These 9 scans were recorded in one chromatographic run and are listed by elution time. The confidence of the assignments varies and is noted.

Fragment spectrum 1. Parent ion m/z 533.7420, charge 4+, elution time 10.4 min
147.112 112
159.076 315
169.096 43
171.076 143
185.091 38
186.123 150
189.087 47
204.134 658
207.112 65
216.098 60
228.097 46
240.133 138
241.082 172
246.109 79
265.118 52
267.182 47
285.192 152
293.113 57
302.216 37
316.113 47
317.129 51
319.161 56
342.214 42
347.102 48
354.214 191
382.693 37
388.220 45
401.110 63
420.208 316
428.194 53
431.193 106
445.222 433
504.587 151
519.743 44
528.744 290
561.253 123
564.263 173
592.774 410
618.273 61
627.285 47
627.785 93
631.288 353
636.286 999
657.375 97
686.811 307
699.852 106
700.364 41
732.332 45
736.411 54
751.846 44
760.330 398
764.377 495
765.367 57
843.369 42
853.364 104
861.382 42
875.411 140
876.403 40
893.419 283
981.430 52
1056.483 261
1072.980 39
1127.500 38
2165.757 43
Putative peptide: KGVC(cam)E(cam)ETSGAYEKTDTDGK, 70%
Neutral mass: 2130.939 Da
Matched peaks: 636.29 (y6), 204.13 (y2), 764.38 (y7), 445.22 (b4), 592.77 (y11++), 760.33 (b6), 631.29 (b5), 420.21 (y4), 686.81 (y13++), 528.74 (y9++), 893.42 (y8), 1056.48 (y9), 564.26 (y10++), 285.19 (b3), 186.12 (b2), 171.08 (int TS-H2O), 875.41 (y8-H2O), 147.11 (y1), 431.19 (b7++), 246.11 (int TSG), 618.27 (y6-H2O), 216.10 (int SGA), 293.11 (int YE), 319.16 (y3), 428.19 (b4-NH3), 265.12 (int YE-CO), 317.13 (int GVC(cam)), 347.10 (int C(cam)E(cam)), 189.09 (int TS), 316.11 (int E(cam)E), 627.29 (y12-H2O++), 267.18 (b3-H2O), 228.10 (int TSG-H2O), 732.33 (a6), 519.74 (y9-H2O++), 169.10 (b2-NH3), 843.37 (b7-H2O), 861.38 (b7), 876.40 (y8-NH3), 382.69 (y7++)

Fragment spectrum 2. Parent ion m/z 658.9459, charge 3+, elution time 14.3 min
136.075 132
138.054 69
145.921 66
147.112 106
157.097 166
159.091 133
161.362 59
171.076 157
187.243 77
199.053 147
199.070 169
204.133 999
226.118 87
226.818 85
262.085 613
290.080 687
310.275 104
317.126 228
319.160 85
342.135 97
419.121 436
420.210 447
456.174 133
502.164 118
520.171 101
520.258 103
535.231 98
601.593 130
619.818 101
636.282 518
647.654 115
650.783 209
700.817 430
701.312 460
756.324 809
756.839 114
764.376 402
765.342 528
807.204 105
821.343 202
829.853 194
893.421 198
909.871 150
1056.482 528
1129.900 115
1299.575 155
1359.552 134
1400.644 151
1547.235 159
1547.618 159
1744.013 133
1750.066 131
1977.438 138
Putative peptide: GVC(cam)EETS(fo)GAYEKTDTDGK, 75%; alternatively GVC(cam)EET(fo)SGAYEKTDTDGK, 10%
Protein: Protein AMBP (AMBP, P02760)
Location: 89-106
Neutral mass: 1973.816 Da
Matched peaks for the first candidate: 204.13 (y2), 756.32 (y14-H2O++), 290.08 (int C(cam)E), 262.09 (int C(cam)E-CO), 765.34 (y14++), 1056.48 (y9), 636.28 (y6), 420.21 (y4), 419.12 (int C(cam)EE), 700.82 (y13++), 764.38 (y7), 317.13 (b3), 821.34 (y15-NH3++), 893.42 (y8), 829.85 (y15++), 157.10 (b2), 1299.58 (y12), 909.87 (y16++), 136.08 (Imm-Y), 147.11 (y1), 520.17 (int C(cam)EET), 535.23 (y5), 319.16 (y3)

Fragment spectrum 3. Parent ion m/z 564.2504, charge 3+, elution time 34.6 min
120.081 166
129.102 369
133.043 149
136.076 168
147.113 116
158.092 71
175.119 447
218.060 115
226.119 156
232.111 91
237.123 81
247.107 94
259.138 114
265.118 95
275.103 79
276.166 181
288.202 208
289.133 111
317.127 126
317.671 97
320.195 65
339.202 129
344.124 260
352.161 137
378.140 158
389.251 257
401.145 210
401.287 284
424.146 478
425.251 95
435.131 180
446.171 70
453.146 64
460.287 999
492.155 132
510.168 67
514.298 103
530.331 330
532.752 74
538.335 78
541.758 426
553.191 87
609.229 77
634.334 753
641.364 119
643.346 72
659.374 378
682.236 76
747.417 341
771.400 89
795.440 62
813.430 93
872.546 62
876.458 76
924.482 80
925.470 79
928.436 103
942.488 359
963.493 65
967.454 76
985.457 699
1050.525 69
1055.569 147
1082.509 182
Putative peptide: EYC(cam)GVPGD(-h2o)GDEELLR, 50%; alternatively EYC(cam)GVPGDGD(-h2o)EELLR, 40%
Protein: Protein AMBP (AMBP, P02760)
Location: 335-349
Neutral mass: 1689.729 Da
Matched peaks for the first candidate: 985.46 (y9), 424.15 (int PGD(-h2o)GD), 175.12 (y1), 541.76 (y10++), 659.37 (y5), 530.33 (y4), 401.29 (y3), 288.20 (y2), 1082.51 (y10), 435.13 (b3-H2O), 136.08 (Imm-Y), 133.04 (Imm-C(cam)), 492.16 (b4-H2O), 317.13 (int C(cam)GV), 641.36 (y5-H2O), 928.44 (y8), 265.12 (a2), 553.19 (int PGD(-h2o)GDE), 275.10 (b2-H2O), 609.23 (b5), 967.45 (y9-H2O), 532.75 (y10-H2O++), 158.09 (y1-NH3), 510.17 (b4), 453.15 (b3)

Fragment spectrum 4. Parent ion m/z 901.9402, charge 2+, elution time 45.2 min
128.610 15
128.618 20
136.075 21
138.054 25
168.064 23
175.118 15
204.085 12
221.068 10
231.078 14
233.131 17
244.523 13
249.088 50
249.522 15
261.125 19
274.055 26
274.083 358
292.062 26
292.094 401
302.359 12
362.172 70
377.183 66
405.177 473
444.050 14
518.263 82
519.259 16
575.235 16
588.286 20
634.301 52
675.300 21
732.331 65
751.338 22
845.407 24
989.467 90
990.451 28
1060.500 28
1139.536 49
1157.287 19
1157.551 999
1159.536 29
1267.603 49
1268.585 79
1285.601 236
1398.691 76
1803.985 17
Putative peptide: (carb)-TM(ox)LLQPAGSLGSYSYR, 90%
Error: -0.6 ppm
Explained intensity: 86%
Protein: Prostaglandin-H2 D-isomerase (PTGDS, P41222)
Location: 93-108
Neutral mass: 1801.866 Da
Matched peaks: 1157.55 (y11), 405.18 (b3), 292.09 (b2), 274.08 (b2-H2O), 1285.60 (y12), 989.47 (y9), 518.26 (b4), 1268.59 (y12-NH3), 1398.69 (y13), 377.18 (a3), 732.33 (y6), 634.30 (y12-H2O++), 1139.54 (y11-H2O), 1267.60 (y12-H2O), 1060.50 (y10), 845.41 (y7), 675.30 (y5), 136.08 (Imm-Y), 261.13 (int M(ox)L), 233.13 (int M(ox)L-CO), 175.12 (y1)

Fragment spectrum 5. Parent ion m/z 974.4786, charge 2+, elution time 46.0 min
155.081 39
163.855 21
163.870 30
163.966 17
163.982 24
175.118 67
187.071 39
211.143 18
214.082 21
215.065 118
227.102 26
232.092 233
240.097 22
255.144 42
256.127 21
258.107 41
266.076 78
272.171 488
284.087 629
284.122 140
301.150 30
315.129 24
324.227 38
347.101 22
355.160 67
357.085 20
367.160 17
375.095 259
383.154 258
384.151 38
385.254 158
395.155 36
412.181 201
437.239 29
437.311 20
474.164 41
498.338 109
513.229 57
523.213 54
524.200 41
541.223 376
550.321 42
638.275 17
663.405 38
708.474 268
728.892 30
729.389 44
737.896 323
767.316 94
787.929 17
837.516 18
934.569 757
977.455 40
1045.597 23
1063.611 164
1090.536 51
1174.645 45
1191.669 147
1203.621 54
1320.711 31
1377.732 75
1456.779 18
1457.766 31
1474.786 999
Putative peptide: (fo)-GEC(cam)VPGEQEPEPILIPR, 85%
Error: +1.0 ppm
Explained intensity: 75%
Protein: Protein AMBP (AMBP, P02760)
Location: 186-202
Neutral mass: 1946.943 Da
Matched peaks: 1474.79 (y13), 934.57 (y8), 272.17 (y2), 541.22 (int PGEQE), 737.90 (y13++), 708.47 (y6), 375.10 (b3), 412.18 (int PGEQ), 1063.61 (y9), 385.25 (y3), 1191.67 (y10), 284.12 (int PGE), 215.07 (b2), 498.34 (y4), 1377.73 (y12), 175.12 (y1), 355.16 (int QEP), 1174.65 (y10-NH3), 729.39 (y13-NH3++), 550.32 (int PEPIL), 255.14 (y2-NH3), 258.11 (int EQ), 474.16 (b4), 155.08 (int PG), 187.07 (a2), 324.23 (int PIL), 663.41 (int PEPILI), 1320.71 (y11), 1457.77 (y13-NH3), 728.89 (y13-H2O++), 437.24 (int PEPI), 227.10 (int EP), 315.13 (int GEQ), 1045.60 (y9-H2O), 240.10 (int EQ-H2O), 347.10 (a3), 357.09 (b3-H2O), 437.31 (int PILI), 837.52 (y7), 1456.78 (y13-H2O), 211.14 (int PI), 638.28 (int PGEQEP)

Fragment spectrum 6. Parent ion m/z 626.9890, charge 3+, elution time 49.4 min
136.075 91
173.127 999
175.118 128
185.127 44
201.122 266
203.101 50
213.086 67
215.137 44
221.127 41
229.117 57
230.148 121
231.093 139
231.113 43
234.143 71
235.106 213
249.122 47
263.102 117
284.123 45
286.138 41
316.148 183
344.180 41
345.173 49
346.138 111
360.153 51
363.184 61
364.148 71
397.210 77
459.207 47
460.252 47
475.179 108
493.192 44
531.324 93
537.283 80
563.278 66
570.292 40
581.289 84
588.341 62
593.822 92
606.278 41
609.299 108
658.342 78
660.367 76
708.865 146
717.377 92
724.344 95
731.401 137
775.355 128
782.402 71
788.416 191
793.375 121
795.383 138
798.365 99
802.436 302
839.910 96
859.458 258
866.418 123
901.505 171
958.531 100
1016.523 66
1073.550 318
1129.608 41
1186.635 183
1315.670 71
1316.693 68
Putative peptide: SLDFTELDVAAEKID(cam)R, 40%; alternatively SLDFTELD(cam)VAAEKIDR, 30%
Neutral mass: 1877.945 Da
Matched peaks for the first candidate: 173.13 (a2), 1073.55 (y9), 201.12 (b2), 859.46 (y7), 235.11 (int DF-CO), 788.42 (y6), 1186.64 (y10), 316.15 (b3), 708.87 (y12++), 175.12 (y1), 263.10 (int DF), 346.14 (int DFT-H2O), 958.53 (y8), 839.91 (y14++), 593.82 (y10++), 717.38 (y5), 537.28 (y9++), 658.34 (y11++), 364.15 (int DFT), 782.40 (y13++), 1315.67 (y11), 588.34 (y4), 229.12 (int LD), 459.21 (int TELD), 249.12 (int FT), 460.25 (y3), 493.19 (int DFTE), 231.11 (int FT-H2O), 344.18 (int TEL), 286.14 (int ID(cam)), 221.13 (int FT-CO)

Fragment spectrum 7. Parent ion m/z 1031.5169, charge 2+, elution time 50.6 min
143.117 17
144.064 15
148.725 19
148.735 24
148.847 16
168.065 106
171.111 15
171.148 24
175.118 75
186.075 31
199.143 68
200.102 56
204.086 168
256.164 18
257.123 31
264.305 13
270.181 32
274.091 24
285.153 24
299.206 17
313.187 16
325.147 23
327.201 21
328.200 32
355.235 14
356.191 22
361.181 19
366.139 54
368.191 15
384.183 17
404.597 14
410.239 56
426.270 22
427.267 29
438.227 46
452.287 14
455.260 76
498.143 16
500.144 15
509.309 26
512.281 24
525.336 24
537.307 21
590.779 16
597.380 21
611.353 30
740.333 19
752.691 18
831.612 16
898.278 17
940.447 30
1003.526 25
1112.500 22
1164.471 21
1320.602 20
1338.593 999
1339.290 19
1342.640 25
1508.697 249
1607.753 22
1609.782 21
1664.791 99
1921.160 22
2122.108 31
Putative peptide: VVAQGVGIPED(cam)SIFTMADR, 70%
Neutral mass: 2061.019 Da
Matched peaks: 1338.59 (y11), 1508.70 (y13), 1664.79 (y15), 455.26 (b5), 175.12 (y1), 199.14 (b2), 200.10 (int AQ), 438.23 (b5-NH3), 270.18 (b3), 257.12 (int AQG), 940.45 (y8), 611.35 (b7), 427.27 (a5), 285.15 (int QGV), 171.15 (a2), 1607.75 (y14), 356.19 (int VAQG), 1112.50 (y9), 327.20 (int GVGI), 537.31 (b6-NH3), 1320.60 (y11-H2O), 740.33 (y6), 361.18 (y3), 143.12 (int VA-CO), 171.11 (int VA)

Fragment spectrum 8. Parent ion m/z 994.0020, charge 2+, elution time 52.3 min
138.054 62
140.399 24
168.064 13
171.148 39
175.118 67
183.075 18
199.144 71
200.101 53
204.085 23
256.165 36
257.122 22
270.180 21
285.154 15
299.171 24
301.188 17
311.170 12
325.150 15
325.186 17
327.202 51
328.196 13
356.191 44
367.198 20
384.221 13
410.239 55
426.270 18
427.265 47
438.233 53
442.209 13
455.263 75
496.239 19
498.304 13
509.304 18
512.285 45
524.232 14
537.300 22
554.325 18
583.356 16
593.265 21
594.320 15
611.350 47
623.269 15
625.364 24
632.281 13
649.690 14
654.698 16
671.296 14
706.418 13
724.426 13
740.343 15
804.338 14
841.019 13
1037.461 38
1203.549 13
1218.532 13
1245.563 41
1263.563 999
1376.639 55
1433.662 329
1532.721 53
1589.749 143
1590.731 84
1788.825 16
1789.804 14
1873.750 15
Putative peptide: VVAQGVGIPED(-h2o)SIFTMADR, 80%; alternatively VVAQGVGIPEDS(-h2o)IFTMADR, 5%
Protein: Protein AMBP (AMBP, P02760)
Location: 167-185
Neutral mass: 1985.989 Da
Matched peaks for the first candidate: 1263.56 (y11), 1433.66 (y13), 1589.75 (y15), 455.26 (b5), 199.14 (b2), 175.12 (y1), 1376.64 (y12), 200.10 (int AQ), 438.23 (b5-NH3), 1532.72 (y14), 327.20 (int GVGI), 427.27 (a5), 611.35 (b7), 356.19 (int VAQG), 1245.56 (y11-H2O), 171.15 (a2), 1037.46 (y9), 299.17 (int VAQ), 537.30 (b6-NH3), 257.12 (int AQG), 270.18 (b3), 593.27 (y5), 554.33 (b6), 1788.83 (y17), 285.15 (int QGV), 623.27 (y11-H2O++), 740.34 (y6), 594.32 (b7-NH3), 671.30 (int PED(-h2o)SIF), 524.23 (int PED(-h2o)SI), 724.43 (b8), 632.28 (y11++), 706.42 (b8-H2O)

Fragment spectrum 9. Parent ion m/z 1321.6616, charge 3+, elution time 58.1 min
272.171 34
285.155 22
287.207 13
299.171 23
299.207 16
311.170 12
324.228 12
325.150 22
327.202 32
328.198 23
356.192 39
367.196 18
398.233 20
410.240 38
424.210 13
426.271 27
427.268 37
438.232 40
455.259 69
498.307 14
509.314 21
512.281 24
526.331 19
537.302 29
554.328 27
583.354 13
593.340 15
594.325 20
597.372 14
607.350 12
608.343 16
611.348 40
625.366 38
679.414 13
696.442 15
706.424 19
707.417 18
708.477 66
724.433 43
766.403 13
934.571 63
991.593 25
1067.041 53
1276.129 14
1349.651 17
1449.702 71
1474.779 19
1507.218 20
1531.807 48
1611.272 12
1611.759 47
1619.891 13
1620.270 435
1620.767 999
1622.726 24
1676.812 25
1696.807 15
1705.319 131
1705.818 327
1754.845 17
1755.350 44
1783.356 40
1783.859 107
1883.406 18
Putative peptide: VVAQGVGIPEDSIFTMADRGEC(cam)VPGEQE(cam)PEPILIPR, 15%; alternatively VVAQGVGIPEDSIFTMADRGEC(cam)VPGE(cam)QEPEPILIPR, 15%; alternatively VVAQGVGIPEDSIFTMADRGEC(cam)VPGEQEPE(cam)PILIPR, 5%
Neutral mass: 3961.963 Da
Matched peaks for the first candidate: 1620.77 (y28++ iso1), 1620.27 (y28++), 1705.82 (y30++ iso1), 1705.32 (y30++), 1783.86 (y32++ iso1), 1449.70 (y25++), 455.26 (b5), 708.48 (y6), 934.57 (y8), 1067.04 (y18++), 1531.81 (y13), 1611.76 (y28-NH3++), 1755.35 (y31++ iso1), 724.43 (b8), 438.23 (b5-NH3), 611.35 (b7), 1783.36 (y32++), 356.19 (int VAQG), 427.27 (a5), 272.17 (y2), 327.20 (int GVGI), 537.30 (b6-NH3), 554.33 (b6), 1676.81 (y29++), 299.17 (int VAQ), 285.16 (int QGV), 594.33 (b7-NH3), 398.23 (b4), 1507.22 (y26++), 706.42 (b8-H2O), 526.33 (a6), 707.42 (b8-NH3), 1754.85 (y31++), 1349.65 (y23++), 696.44 (a8), 1696.81 (y30-NH3++), 593.34 (b7-H2O), 1276.13 (y22++), 583.35 (a7), 766.40 (y13++), 1611.27 (y28-H2O++), 324.23 (int PIL)

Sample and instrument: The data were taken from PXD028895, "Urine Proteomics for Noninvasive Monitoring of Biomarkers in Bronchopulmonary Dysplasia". This sample is of Homo sapiens origin. Feasibility study of urine proteomics in extremely low gestational age newborns at risk for bronchopulmonary dysplasia, using urine collected within 72 hours of birth. About half of the infants later developed bronchopulmonary dysplasia and half served as controls. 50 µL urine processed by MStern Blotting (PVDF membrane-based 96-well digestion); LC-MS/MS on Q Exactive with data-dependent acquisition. Sample conditions: material: urine; time: within 72 hours of birth; extract: MStern Blotting tryptic digest. Proteolytic enzyme: trypsin. Fragmentation was carried out by HCD, with Q Exactive as the instrument.